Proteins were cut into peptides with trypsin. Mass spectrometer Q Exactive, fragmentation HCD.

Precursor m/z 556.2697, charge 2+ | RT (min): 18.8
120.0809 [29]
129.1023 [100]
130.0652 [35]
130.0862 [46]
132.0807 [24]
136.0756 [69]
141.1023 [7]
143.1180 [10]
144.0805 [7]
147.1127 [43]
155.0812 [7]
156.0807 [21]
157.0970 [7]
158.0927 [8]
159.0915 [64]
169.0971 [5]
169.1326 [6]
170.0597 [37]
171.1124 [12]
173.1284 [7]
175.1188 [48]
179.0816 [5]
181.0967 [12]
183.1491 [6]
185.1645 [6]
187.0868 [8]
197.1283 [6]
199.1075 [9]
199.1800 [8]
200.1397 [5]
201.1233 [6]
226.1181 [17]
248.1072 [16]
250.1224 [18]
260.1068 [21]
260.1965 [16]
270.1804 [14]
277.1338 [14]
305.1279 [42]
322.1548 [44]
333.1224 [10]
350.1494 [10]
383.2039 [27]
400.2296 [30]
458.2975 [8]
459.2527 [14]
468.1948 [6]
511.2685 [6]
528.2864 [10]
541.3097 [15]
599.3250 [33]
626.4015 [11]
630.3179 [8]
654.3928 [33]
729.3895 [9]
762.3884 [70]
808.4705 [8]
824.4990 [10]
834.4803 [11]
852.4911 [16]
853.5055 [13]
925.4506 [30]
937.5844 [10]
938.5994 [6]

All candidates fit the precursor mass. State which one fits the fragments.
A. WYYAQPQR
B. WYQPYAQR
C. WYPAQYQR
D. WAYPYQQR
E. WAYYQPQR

Which one? A, WYYAQPQR.

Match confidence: near certain, 99%
What each peak is: 136.08 (immonium Y); 158.09 (y1-17); 159.09 (immonium W); 175.12 (y1); 322.15 (a2); 350.15 (b2); 383.20 (y3-17); 400.23 (y3); 528.29 (y4); 599.33 (y5); 762.39 (y6); 925.45 (y7)